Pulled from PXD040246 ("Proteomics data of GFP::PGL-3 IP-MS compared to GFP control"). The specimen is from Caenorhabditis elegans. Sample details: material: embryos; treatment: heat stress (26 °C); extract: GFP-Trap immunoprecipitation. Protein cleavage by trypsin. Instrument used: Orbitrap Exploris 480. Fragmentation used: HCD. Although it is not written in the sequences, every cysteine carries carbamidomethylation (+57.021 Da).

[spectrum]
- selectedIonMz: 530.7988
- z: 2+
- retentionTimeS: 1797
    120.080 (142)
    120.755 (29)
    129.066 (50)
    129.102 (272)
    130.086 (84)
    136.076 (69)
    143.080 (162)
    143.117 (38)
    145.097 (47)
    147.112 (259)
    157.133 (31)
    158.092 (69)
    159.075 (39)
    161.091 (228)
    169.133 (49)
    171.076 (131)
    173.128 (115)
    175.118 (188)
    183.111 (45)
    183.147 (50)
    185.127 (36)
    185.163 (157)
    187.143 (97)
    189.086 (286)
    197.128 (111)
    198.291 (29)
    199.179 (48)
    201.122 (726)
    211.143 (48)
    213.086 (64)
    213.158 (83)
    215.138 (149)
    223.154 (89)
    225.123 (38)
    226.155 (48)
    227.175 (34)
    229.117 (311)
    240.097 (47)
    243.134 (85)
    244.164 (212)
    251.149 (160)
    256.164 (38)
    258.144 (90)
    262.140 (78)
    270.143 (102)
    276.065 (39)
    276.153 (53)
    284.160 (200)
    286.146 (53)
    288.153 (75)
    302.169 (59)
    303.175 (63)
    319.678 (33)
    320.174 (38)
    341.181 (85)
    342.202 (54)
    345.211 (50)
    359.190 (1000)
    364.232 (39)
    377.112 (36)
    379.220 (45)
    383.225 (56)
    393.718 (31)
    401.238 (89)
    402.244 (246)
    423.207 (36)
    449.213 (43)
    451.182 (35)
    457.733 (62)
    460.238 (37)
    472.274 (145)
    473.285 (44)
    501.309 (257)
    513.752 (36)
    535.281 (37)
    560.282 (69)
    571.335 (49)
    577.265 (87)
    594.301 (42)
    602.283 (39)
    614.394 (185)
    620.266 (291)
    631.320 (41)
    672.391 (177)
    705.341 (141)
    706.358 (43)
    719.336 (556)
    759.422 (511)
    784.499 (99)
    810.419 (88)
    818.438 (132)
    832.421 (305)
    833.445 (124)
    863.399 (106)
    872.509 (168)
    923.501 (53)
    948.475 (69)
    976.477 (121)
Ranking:
  STISTVIPDK [high, 99%]
Chemical formula: C46H81N11O17 | Explained intensity: 33% | Cleavages seen: 7 of 9 | Observed mass: 1059.583 Da | Residues the ladder does not order: S1-T2, T5-V6
Ions assigned:
- y1, 147.112
- y2, 262.140
- y3, 359.190
- y4, 472.274
- y6, 672.391
- y7, 759.422
- y8, 872.509
- b2, 189.086
- b3, 302.169
- y1-H2O, 129.102
- y1-NH3, 130.086
- y3-H2O, 341.181
- b2-H2O, 171.076
- b3-H2O, 284.160
- a2, 161.091
- internal STV-H2O, 270.143
- internal STV, 288.153
- internal ISTV, 401.238